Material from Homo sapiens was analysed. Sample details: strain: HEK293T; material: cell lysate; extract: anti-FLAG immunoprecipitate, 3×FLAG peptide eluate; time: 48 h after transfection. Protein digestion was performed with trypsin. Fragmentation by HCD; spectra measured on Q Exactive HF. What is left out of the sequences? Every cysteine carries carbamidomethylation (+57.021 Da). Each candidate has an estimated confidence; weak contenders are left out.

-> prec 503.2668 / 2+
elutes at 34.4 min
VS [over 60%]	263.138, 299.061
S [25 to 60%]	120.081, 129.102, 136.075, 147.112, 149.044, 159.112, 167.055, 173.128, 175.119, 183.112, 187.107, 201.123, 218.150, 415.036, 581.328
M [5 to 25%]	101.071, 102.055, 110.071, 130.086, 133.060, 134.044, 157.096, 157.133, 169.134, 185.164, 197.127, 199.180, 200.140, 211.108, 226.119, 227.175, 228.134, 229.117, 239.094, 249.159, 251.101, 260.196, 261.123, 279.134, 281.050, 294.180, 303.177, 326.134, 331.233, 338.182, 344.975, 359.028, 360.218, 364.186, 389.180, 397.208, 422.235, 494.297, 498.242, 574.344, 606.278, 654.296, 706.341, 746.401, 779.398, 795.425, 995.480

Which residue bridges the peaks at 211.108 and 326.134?
Gap: 115.026 | Match: aspartate (D) | Residue mass: 115.027

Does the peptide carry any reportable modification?
Yes, it is modified: cyclisation to pyroglutamate on the N-terminus.

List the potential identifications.
[Gln->pyro-Glu]-QVDVSYIAK [0.99]

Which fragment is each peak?
101.071: imm. Q | 129.102: y1-18 | 130.086: y1-17 | 136.075: imm. Y | 147.112: y1 | 183.112: a2 | 200.140: y2-18 | 201.123: y2-17 | 211.108: b2 | 218.150: y2 | 326.134: b3 | 331.233: y3 | 364.186: int SYI | 494.297: y4 | 581.328: y5 | 795.425: y7